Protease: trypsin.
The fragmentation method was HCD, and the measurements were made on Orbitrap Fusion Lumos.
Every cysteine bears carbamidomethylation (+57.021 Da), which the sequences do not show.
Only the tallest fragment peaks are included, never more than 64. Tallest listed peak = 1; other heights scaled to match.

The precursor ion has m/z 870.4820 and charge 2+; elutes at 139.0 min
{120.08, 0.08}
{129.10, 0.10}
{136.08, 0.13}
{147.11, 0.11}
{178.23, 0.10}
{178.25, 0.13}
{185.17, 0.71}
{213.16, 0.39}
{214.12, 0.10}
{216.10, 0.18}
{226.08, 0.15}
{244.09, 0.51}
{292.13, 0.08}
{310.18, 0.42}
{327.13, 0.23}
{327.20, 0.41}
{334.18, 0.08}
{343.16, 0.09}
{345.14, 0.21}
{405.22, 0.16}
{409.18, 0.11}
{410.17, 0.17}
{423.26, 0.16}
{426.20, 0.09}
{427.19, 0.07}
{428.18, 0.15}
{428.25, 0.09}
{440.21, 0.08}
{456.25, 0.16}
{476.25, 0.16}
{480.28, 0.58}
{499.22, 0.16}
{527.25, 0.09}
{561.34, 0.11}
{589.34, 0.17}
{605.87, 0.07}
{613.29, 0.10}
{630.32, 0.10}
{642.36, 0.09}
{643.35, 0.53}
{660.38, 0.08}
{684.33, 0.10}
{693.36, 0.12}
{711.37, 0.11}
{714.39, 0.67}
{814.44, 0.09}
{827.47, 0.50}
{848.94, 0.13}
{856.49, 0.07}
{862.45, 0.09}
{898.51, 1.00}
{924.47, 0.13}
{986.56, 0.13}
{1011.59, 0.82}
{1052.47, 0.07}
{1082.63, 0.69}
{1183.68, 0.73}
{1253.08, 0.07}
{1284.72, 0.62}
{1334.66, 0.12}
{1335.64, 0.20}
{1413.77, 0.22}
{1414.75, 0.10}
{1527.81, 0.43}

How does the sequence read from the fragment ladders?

Precursor m/z 870.4820, charge 2+, neutral mass 1738.949 Da.

Reading the y ions from the C-terminus, with water plus a proton (19.018) as the start:
y1 147.11: +128.09 = K
y2 310.18: +163.07 = Y
y3 423.26: +113.08 = L/I
y4 480.28: +57.02 = G
y5 643.35: +163.07 = Y
y6 714.39: +71.04 = A
y7 827.47: +113.08 = L/I
y8 898.51: +71.04 = A
y9 1011.59: +113.08 = L/I
y10 1082.63: +71.04 = A
y11 1183.68: +101.05 = T
y12 1284.72: +101.04 = T
y13 1413.77: +129.05 = E
y14 1527.81: +114.04 = N
Last y -> MH+ (whole peptide): 212.15 = a gap (could be L/I + V, in either order)

Series: b; read from: N-terminus; start: a proton (1.007):
b2 213.16: +212.15 = a gap (could be L/I + V, in either order)
b3 327.20: +114.04 = N
b4 456.25: +129.05 = E

What the steps support is [gap 212.15]NETTALALAYGLYK; they leave the rest open. Each L may be isoleucine.

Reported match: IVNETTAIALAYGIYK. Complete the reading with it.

IV weighs 212.152, for the gap of 212.15.
The peptide's calculated mass is 1738.951 Da.

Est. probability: 0.99
Identified fragments:
  129.10 y1-H2O
  136.08 Imm-Y
  147.11 y1
  185.17 a2
  213.16 b2
  214.12 int(VN)
  216.10 int(NE-CO)
  226.08 int(NE-H2O)
  244.09 int(NE)
  292.13 int(AYG)
  310.18 y2
  327.13 int(NET-H2O)
  327.20 b3
  334.18 int(YGI)
  343.16 int(VNE)
  345.14 int(NET)
  405.22 int(LAYG)
  423.26 y3
  428.25 a4
  456.25 b4
  480.28 y4
  643.35 y5
  711.37 b7-H2O
  714.39 y6
  827.47 y7
  898.51 y8
  1011.59 y9
  1082.63 y10
  1183.68 y11
  1284.72 y12
  1413.77 y13
  1527.81 y14